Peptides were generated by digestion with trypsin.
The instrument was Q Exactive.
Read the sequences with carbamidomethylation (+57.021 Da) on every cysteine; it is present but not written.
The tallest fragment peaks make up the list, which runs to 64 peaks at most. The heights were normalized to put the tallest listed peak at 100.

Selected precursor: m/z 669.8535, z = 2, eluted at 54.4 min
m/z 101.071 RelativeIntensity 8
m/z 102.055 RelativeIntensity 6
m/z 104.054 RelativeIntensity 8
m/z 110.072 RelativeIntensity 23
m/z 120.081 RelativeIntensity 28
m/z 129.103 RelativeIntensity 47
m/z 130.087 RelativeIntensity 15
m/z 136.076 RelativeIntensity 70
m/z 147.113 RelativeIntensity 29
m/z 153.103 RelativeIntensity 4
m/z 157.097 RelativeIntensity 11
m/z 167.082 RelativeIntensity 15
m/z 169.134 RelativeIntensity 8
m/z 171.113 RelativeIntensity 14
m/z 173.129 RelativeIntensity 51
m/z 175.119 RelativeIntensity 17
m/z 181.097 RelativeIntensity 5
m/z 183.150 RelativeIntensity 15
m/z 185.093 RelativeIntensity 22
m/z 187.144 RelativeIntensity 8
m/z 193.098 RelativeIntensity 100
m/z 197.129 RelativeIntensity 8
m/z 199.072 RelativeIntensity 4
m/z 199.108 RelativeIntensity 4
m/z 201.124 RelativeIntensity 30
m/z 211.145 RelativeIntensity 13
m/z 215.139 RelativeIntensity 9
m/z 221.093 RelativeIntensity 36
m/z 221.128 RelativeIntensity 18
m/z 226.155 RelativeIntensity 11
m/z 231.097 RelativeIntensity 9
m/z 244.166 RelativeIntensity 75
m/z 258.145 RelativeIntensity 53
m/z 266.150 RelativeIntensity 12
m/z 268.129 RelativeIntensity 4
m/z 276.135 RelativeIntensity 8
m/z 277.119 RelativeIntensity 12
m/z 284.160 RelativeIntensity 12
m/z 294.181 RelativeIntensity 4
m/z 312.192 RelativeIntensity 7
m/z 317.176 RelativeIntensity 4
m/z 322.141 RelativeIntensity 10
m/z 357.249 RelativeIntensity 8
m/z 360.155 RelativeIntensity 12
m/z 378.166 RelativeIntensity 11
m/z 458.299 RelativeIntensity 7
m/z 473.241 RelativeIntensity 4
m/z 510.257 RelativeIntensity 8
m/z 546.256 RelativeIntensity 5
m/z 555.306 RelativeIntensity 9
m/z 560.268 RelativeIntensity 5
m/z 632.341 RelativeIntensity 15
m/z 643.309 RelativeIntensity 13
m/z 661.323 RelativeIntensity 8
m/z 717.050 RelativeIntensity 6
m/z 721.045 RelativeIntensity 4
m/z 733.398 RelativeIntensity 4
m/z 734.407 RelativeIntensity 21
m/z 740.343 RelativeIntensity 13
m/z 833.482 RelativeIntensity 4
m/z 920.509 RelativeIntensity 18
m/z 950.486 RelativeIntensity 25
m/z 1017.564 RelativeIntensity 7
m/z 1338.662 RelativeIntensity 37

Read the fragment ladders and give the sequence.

Charge 2+ and m/z 669.8535 put the neutral mass of the precursor at 1337.692 Da.

The y-ion series, read from the C-terminus, with a start of 19.018 (water plus a proton):
y1 147.113: +128.095 = K
y2 244.166: +97.053 = P
y3 357.249: +113.083 = L/I
y4 458.299: +101.050 = T
y6 734.407: +276.108 = a gap that may be E + F (this step gives no order)
y7 833.482: +99.075 = V
y8 920.509: +87.027 = S
y9 1017.564: +97.055 = P
Whole peptide (MH+) minus the last y ion: 321.14 = an open gap

The b ions, taken from the N-terminus, build up from a proton (1.007):
b2 221.093: +220.086 = a gap that may be G + Y (this step gives no order)
b3 322.141: +101.048 = T

Partial sequence: <220.086>TPSV<276.108>TLPK. Read L as L or I.

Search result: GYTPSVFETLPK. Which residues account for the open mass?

220.086: GY, 220.085 by calculation
276.108: FE, 276.111 by calculation
Calculated mass 1337.687 Da; observed 1337.692 Da.

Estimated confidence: 0.99
Ion assignments: 102.06 -> immonium E; 120.08 -> immonium F; 129.10 -> y1-H2O; 130.09 -> y1-NH3; 136.08 -> immonium Y; 147.11 -> y1; 157.10 -> internal PS-CO; 167.08 -> internal PS-H2O; 171.11 -> internal TP-CO; 181.10 -> internal TP-H2O; 183.15 -> internal LP-CO; 185.09 -> internal PS; 187.14 -> internal TL-CO; 193.10 -> a2; 197.13 -> internal TL-H2O; 199.11 -> internal TP; 211.15 -> internal LP; 215.14 -> internal TL; 221.09 -> b2; 226.16 -> y2-H2O; 231.10 -> internal ET; 244.17 -> y2; 266.15 -> internal PSV-H2O; 277.12 -> internal FE; 284.16 -> internal PSV; 294.18 -> internal TLP-H2O; 312.19 -> internal TLP; 322.14 -> b3; 357.25 -> y3; 360.16 -> internal FET-H2O; 378.17 -> internal FET; 458.30 -> y4; 632.34 -> y11-H2O^2; 661.32 -> internal PSVFET; 734.41 -> y6; 833.48 -> y7; 920.51 -> y8; 1017.56 -> y9
Likely also present: SLGMPITEFSEK (2+, m/z 669.84): 201.12 -> b2; 258.15 -> b3; 510.26 -> y4; 740.34 -> y6; 950.49 -> y8